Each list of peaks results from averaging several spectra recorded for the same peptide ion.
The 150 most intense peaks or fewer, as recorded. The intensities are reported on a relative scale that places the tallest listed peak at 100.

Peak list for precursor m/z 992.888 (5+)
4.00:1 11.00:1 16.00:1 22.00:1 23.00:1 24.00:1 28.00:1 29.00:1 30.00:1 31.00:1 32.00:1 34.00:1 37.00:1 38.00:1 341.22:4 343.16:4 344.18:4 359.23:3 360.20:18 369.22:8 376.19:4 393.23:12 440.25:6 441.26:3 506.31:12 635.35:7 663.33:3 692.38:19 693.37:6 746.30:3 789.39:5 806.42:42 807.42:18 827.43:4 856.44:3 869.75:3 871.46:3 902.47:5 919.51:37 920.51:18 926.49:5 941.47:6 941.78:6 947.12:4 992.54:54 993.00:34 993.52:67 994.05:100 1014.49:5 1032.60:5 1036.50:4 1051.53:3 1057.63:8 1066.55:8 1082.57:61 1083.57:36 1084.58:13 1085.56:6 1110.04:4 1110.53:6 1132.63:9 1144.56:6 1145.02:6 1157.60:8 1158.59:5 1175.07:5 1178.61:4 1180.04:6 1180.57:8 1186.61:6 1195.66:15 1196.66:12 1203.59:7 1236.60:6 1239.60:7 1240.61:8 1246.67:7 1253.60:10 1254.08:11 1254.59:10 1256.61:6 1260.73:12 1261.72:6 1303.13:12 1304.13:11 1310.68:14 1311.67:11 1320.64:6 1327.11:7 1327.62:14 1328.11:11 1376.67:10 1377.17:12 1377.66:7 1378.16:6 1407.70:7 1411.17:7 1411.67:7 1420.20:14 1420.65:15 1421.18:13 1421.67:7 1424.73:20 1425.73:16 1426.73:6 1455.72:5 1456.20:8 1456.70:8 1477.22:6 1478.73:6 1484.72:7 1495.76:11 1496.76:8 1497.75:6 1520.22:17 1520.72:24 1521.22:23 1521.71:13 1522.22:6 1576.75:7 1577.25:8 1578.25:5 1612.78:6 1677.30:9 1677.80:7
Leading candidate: VTSVFFAMTAAHTNDELQRLDEQFSAELAELANDIYLNGELFAR
Posterior probability: 90%
Molecular formula: C220H335N57O72S
Calculated monoisotopic mass: 4959.4025 Da
Cleavages seen: 18 of 43
From protein: Dipeptidyl carboxypeptidase (dcp, P24171)
Protein's organism: Escherichia coli
Residues whose order the peaks leave open: V1-N14, D15-Q23, A29-L31, F42-R44
Fragment matches:
  343.16 internal NDI
  369.22 b4-18
  393.23 y3
  506.31 y4
  635.35 y5
  692.38 y6
  693.37 y6 M+1
  789.39 y7-17
  806.42 y7
  807.42 y7 M+1
  902.47 y8-17
  919.51 y8
  920.51 y8 M+1
  947.12 b25^3
  1082.57 y9
  1083.57 y9 M+1
  1084.58 y9 M+2
  1178.61 y21^2
  1195.66 y10
  1196.66 y10 M+1
  1303.13 b23^2
  1310.68 y11
  1311.67 y11 M+1
  1376.67 b24^2
  1377.17 b24^2 M+1
  1377.66 b24^2 M+2
  1378.16 b24^2 M+3
  1407.70 y12-17
  1411.17 b25-18^2
  1411.67 b25-18^2 M+1
  1420.20 b25^2
  1424.73 y12
  1425.73 y12 M+1
  1426.73 y12 M+2
  1455.72 b26^2
  1456.20 b26^2 M+1
  1456.70 b26^2 M+2
  1478.73 b14
  1495.76 y13
  1496.76 y13 M+1
  1497.75 y13 M+2
  1520.22 b27^2
  1520.72 b27^2 M+1
  1521.22 b27^2 M+2
  1521.71 b27^2 M+3
  1576.75 b28^2
  1577.25 b28^2 M+1

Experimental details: The sample under study is from Escherichia coli. Dissociation method: HCD.